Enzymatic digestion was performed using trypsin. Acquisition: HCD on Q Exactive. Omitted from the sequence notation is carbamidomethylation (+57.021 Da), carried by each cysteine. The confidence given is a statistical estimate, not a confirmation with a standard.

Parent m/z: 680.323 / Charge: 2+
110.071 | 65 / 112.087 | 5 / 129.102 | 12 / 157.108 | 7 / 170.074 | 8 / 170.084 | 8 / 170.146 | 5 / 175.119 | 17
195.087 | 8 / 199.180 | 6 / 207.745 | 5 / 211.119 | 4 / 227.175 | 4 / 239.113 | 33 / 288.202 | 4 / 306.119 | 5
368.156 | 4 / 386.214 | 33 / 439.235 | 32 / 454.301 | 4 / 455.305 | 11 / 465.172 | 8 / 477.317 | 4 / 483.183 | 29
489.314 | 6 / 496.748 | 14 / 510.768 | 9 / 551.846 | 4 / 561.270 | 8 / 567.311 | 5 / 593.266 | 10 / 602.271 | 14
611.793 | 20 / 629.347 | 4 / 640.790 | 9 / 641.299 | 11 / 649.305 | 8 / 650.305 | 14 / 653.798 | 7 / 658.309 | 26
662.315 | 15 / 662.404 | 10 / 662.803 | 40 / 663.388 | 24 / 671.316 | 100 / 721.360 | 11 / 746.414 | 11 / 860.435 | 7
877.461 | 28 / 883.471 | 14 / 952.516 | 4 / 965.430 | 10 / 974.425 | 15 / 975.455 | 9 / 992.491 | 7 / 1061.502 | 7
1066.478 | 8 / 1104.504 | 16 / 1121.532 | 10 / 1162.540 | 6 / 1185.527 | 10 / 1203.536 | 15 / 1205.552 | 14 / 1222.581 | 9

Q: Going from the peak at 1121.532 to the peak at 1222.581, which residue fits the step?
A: A gap of 101.049 fits threonine (T), residue mass 101.048.

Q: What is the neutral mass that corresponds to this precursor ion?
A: 1358.631 Da, i.e. (m/z − 1.00728) × 2.

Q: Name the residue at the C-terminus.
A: Arginine [R].

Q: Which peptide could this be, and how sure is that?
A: HTEN(deam)TFSRPGGR [secure, 99%]

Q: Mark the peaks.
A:
110.071: imm. H
112.087: imm. R-NH3
157.108: y1-H2O
175.119: y1
211.119: a2
239.113: b2
368.156: b3
386.214: y4
439.235: y8(2+)
465.172: b4-H2O
483.183: b4
496.748: y9(2+)
561.270: y10(2+)
593.266: b11(2+)
611.793: y11(2+)
629.347: y6
671.316: precursor-H2O(2+)
860.435: y8-NH3
877.461: y8
974.425: b8
975.455: y9-NH3
992.491: y9
1104.504: y10-NH3
1121.532: y10
1185.527: b11
1205.552: y11-NH3
1222.581: y11

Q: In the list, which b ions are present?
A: b2, b3, b4, b8 and b11.

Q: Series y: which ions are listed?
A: y1, y4, y6, y8, y9, y10 and y11.

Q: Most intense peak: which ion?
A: That peak, m/z 671.316, is precursor-H2O(2+): the whole peptide after loss of water.

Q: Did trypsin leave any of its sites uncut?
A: The peptide contains none.